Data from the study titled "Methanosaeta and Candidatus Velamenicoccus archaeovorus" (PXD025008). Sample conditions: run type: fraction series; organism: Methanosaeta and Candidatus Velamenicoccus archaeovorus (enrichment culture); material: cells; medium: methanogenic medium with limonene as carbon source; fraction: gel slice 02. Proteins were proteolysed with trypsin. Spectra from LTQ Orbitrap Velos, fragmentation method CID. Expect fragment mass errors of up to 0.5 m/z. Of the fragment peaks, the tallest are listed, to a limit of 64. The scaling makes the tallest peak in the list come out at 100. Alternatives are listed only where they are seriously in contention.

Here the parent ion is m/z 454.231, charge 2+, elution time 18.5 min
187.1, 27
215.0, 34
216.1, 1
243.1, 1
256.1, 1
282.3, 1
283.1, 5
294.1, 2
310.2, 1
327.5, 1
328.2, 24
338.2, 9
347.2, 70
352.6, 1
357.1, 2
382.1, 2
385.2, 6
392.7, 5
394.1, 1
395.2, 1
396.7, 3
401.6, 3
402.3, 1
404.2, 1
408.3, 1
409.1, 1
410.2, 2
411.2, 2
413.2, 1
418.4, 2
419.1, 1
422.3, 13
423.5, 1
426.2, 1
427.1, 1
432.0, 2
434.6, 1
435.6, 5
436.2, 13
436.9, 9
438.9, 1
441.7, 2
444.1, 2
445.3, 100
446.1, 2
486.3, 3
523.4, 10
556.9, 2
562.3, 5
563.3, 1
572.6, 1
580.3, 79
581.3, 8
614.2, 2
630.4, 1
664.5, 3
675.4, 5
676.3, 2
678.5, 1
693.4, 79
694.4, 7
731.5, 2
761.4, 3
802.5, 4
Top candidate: DVLGTQM(+15.99)K 99%
Modifications: oxidation on M7 | Elemental formula: C37H66N10O14S | Calculated mass: 906.4481 Da | Matched intensity: 83% | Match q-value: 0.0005 | Precursor neutral mass: 906.447 Da | Stretches of unproven order: Q6-M7
Ions assigned: 422.3: y3, 523.4: y4, 580.3: y5, 693.4: y6, 347.2: y6++, 396.7: y7++, 215.0: b2, 328.2: b3, 385.2: b4, 486.3: b5, 761.4: b7, 562.3: y5-H2O, 675.4: y6-H2O, 338.2: y6-H2O++, 187.1: a2, 445.3: prec-H2O++, 423.5: y3 iso1, 563.3: y5-H2O iso1, 581.3: y5 iso1, 694.4: y6 iso1